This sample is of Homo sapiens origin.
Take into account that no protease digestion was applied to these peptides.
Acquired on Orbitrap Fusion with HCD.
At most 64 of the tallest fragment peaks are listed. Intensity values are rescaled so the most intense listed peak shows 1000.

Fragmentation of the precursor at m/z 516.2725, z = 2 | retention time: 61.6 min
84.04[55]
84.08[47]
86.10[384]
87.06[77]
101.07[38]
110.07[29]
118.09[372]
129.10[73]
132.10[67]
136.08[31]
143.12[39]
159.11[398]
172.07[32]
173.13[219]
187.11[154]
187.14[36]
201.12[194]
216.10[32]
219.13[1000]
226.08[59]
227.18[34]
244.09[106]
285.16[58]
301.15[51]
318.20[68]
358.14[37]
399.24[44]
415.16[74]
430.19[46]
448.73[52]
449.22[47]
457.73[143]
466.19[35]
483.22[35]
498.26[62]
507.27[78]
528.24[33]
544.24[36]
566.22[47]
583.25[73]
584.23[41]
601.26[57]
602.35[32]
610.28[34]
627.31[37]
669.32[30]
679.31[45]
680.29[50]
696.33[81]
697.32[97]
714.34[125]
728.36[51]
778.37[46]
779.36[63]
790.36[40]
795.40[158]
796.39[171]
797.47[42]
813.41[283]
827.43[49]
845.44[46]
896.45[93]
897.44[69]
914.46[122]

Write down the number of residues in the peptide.
Its length is 10 residues.

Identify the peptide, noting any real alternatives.
SVNENGLVTV, probability 99%

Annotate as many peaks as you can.
118.09	y1+ +V
219.13	y2+ +T
318.20	y3+ +V
602.35	y6+ +NGL
845.44	y8+ +NE
187.11	b2+ +SV
301.15	b3+ +N
430.19	b4+ +E
544.24	b5+ +N
601.26	b6+ +G
714.34	b7+ +L
813.41	b8+ +V
914.46	b9+ +T
201.12	y2-H2O+
827.43	y8-H2O+
583.25	b6-H2O+
584.23	b6-NH3+
696.33	b7-H2O+
697.32	b7-NH3+
795.40	b8-H2O+
796.39	b8-NH3+
896.45	b9-H2O+
897.44	b9-NH3+
159.11	a2+
507.27	precursor-H2O++
172.07	NG internal
216.10	NE-CO internal
226.08	NE-H2O internal
244.09	NE internal
285.16	NGL internal
358.14	NEN internal
415.16	NENG internal
84.04	immonium E-H2O
86.10	immonium L/I
87.06	immonium N

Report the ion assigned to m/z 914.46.
The signal at m/z 914.46 corresponds to b9+, namely the first 9 residues (SVNENGLVT), charge 1+.

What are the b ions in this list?
b2, b3, b4, b5, b6, b7, b8 and b9.

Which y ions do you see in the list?
y1, y2, y3, y6 and y8.

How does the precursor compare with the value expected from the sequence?
The m/z calculates to 516.2720, so the error is +0.9 ppm.